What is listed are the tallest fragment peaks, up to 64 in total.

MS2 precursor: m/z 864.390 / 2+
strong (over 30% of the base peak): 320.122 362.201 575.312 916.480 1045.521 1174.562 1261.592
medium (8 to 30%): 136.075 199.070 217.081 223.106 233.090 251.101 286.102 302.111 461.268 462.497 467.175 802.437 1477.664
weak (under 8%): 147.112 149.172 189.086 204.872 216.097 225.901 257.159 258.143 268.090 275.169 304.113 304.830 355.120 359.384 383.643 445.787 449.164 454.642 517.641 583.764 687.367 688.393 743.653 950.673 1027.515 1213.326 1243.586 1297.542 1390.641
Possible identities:
- YSSESEENNLNVSQK - very strong, 99%
Modified residues: none | Calculated mass: 1726.7646 Da | Bonds covered: 13 of 14 | Neutral mass: 1726.765 Da | Order taken from the database: Y1-S2
Explained peaks: 147.112 y(1); 275.169 y(2); 362.201 y(3); 461.268 y(4); 575.312 y(5); 688.393 y(6); 802.437 y(7); 916.480 y(8); 1045.521 y(9); 1174.562 y(10); 1261.592 y(11); 1390.641 y(12); 1477.664 y(13); 251.101 b(2); 467.175 b(4); 257.159 y(2)-H2O; 258.143 y(2)-NH3; 1027.515 y(9)-H2O; 1243.586 y(11)-H2O; 233.090 b(2)-H2O; 320.122 b(3)-H2O; 449.164 b(4)-H2O; 223.106 a(2); 189.086 internal SE-CO; 199.070 internal SE-H2O; 216.097 internal SQ; 217.081 internal SE; 286.102 internal SSE-H2O; 304.113 internal SSE; 136.075 imm. Y

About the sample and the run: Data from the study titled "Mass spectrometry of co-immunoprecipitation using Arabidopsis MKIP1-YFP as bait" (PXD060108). Species: Arabidopsis thaliana. Sample details: strain: Col-0; extract: anti-YFP co-immunoprecipitate. For digestion, trypsin was used. Tandem mass spectra were obtained on Q Exactive. Fragment m/z values are singly charged equivalents where a charge could be assigned, and as recorded otherwise.